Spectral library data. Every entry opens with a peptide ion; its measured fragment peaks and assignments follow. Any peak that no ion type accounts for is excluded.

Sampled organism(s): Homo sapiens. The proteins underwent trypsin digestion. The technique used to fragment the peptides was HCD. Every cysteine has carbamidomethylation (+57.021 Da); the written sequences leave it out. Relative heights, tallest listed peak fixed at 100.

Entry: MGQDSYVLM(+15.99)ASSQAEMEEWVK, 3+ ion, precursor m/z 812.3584
129.103 -- 18 [y1-H2O]
130.087 -- 31 [y1-NH3]
136.076 -- 22 [Y immonium]
147.113 -- 43 [y1]
159.092 -- 20 [W immonium]
216.098 -- 23 [int(SQ)]
219.080 -- 38 [int(M(+15.99)A)]
246.182 -- 34 [y2]
261.092 -- 17 [int(EM)]
261.127 -- 29 [int(LM(+15.99))]
301.115 -- 20 [int(GQD)]
317.129 -- 27 [b3]
332.164 -- 18 [int(LM(+15.99)A)]
348.119 -- 17 [int(DSY-H2O)]
350.171 -- 16 [int(SYV)]
366.130 -- 18 [int(DSY)]
390.135 -- 19 [int(EME)]
432.157 -- 37 [b4]
432.261 -- 55 [y3]
465.198 -- 24 [int(DSYV)]
561.305 -- 42 [y4]
682.251 -- 26 [b6]
690.348 -- 43 [y5]
763.305 -- 20 [b7-H2O]
764.297 -- 19 [b7-NH3]
781.319 -- 55 [b7]
821.388 -- 66 [y6]
894.404 -- 46 [b8]
950.430 -- 80 [y7]
1021.468 -- 100 [y8]
1041.439 -- 20 [b9]
1132.505 -- 26 [y9-NH3]
1149.525 -- 29 [y9]
1236.558 -- 48 [y10]
1323.592 -- 30 [y11]
1394.629 -- 28 [y12]
Confidence in the match: near certain

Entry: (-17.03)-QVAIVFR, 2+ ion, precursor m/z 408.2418
120.081 -- 3 [F immonium]
157.133 -- 21 [int(AI-CO)]
158.092 -- 4 [y1-NH3]
175.119 -- 27 [y1]
183.113 -- 12 [a2]
185.128 -- 4 [int(AI)]
211.107 -- 3 [b2]
219.149 -- 5 [int(VF-CO)]
247.144 -- 4 [int(VF)]
254.149 -- 3 [a3]
282.145 -- 5 [b3]
305.160 -- 8 [y2-NH3]
322.187 -- 31 [y2]
367.234 -- 9 [a4]
395.228 -- 4 [b4]
404.230 -- 3 [y3-NH3]
421.255 -- 100 [y3]
534.339 -- 14 [y4]
605.377 -- 11 [y5]
Confidence in the match: near certain

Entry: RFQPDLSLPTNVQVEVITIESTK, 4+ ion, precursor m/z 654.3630
120.082 -- 15 [F immonium]
171.114 -- 12 [int(PT-CO)]
183.114 -- 12 [int(LS-H2O)]
187.145 -- 14 [int(IT-CO)]
199.109 -- 13 [int(PT)]
201.124 -- 12 [int(LS)]
213.088 -- 31 [int(PD)]
215.140 -- 14 [int(IT)]
228.135 -- 12 [int(VQ)]
229.119 -- 16 [int(DL)]
295.141 -- 28 [int(PTN-H2O)]
313.152 -- 50 [int(PTN)]
335.194 -- 34 [y3]
412.221 -- 42 [int(PTNV)]
413.716 -- 22 [b7-H2O^2+]
422.722 -- 12 [b7^2+]
432.238 -- 75 [b3]
464.238 -- 37 [y4]
540.280 -- 39 [int(PTNVQ)]
577.322 -- 34 [y5]
639.350 -- 22 [int(PTNVQV)]
644.318 -- 87 [b5]
678.370 -- 83 [y6]
757.403 -- 29 [b6]
791.455 -- 55 [y7]
816.441 -- 14 [a7]
826.425 -- 100 [b7-H2O]
829.456 -- 18 [y15^2+]
844.435 -- 77 [b7]
890.523 -- 31 [y8]
929.525 -- 30 [y17^2+]
957.520 -- 58 [b8]
1019.567 -- 30 [y9]
1118.636 -- 22 [y10]
1246.696 -- 14 [y11]
Confidence in the match: near certain